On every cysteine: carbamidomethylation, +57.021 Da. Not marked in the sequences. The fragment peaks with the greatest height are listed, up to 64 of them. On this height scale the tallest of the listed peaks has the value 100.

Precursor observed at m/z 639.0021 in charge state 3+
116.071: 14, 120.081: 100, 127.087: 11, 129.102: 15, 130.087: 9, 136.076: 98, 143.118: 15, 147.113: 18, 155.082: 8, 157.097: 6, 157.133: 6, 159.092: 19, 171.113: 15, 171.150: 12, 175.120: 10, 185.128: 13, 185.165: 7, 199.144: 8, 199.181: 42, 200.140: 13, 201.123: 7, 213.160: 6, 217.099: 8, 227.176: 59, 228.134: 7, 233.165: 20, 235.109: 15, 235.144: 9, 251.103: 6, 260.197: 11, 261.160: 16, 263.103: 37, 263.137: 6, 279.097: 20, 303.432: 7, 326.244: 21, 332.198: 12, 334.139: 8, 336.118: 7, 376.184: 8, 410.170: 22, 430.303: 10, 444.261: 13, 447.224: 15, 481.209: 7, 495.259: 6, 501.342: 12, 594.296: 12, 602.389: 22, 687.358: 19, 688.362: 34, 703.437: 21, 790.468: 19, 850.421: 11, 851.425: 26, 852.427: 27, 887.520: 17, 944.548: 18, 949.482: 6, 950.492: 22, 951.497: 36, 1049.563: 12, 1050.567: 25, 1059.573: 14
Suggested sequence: FDFIAVYDGPSTTAGLLK
Estimated confidence: 99%
Modifications: none | Molecular formula: C90H135N19O27 | Precursor error: +3.6 ppm | Matched intensity: 70% | Bond coverage: 13 of 17 | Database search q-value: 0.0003 | Protein: CUB and zona pellucida-like domain-containing protein 1 (Cuzd1, P70412) | Order not shown by the fragments: F1-D2, I4-A5, V6-Y7, G15-L16
Identified fragments:
120.081  imm F
127.087  internal GP-CO
129.102  y1-H2O
130.087  y1-NH3
136.076  imm Y
143.118  internal AV-CO
147.113  y1
155.082  internal GP
157.133  internal IA-CO
171.113  internal AV
185.128  internal IA
199.181  internal LL-CO
227.176  internal LL
233.165  internal FI-CO
235.109  a2
235.144  internal VY-CO
251.103  internal YD-CO
260.197  y2
261.160  internal FI
263.103  b2
263.137  internal VY
279.097  internal YD
332.198  internal FIA
336.118  internal YDG
376.184  internal DFI
410.170  b3
430.303  y4
444.261  y9++
447.224  internal DFIA
501.342  y5
594.296  b5
602.389  y6
688.362  y14-NH3++
703.437  y7
790.468  y8
887.520  y9
944.548  y10
1059.573  y11

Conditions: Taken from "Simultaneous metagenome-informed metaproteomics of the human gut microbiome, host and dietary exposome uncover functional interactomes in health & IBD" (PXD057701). The study covers Homo sapiens and Mus musculus. Digestion was done with trypsin. Fragmentation was carried out by HCD.